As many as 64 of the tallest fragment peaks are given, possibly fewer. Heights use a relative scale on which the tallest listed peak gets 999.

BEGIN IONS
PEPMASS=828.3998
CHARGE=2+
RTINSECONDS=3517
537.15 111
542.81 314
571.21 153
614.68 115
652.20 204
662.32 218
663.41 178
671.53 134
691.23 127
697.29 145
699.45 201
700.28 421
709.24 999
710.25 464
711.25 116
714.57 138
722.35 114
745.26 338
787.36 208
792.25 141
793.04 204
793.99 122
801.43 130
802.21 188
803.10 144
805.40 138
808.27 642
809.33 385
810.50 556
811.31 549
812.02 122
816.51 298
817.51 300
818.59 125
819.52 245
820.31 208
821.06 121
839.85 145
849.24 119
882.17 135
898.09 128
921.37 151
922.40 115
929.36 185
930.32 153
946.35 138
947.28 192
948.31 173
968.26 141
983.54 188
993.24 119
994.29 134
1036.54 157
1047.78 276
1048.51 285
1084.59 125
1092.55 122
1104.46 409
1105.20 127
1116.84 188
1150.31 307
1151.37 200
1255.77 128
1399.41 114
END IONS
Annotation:
* 652.20 = y6
* 709.24 = y7
* 808.27 = y8
* 921.37 = y9
* 1036.54 = y10
* 1150.31 = y11
* 697.29 = y14²⁺
* 947.28 = b9
* 691.23 = y7-H2O
* 929.36 = b9-H2O
* 819.52 = prec-H2O²⁺
* 710.25 = y7 isotope
* 809.33 = y8 isotope
* 922.40 = y9 isotope
* 1151.37 = y11 isotope
Peptide: FDATANDIVGGSFDVK
ID confidence: 99%
Monoisotopic mass: 1654.7839 Da; Precursor error: +0.7 ppm; Precursor neutral mass: 1654.785 Da; Order taken from the database: F1-D2, A3-A5, G11-K16

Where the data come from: The sample was digested using trypsin. Note that fragmentation was by CID. Expect fragment mass errors of up to 0.5 m/z.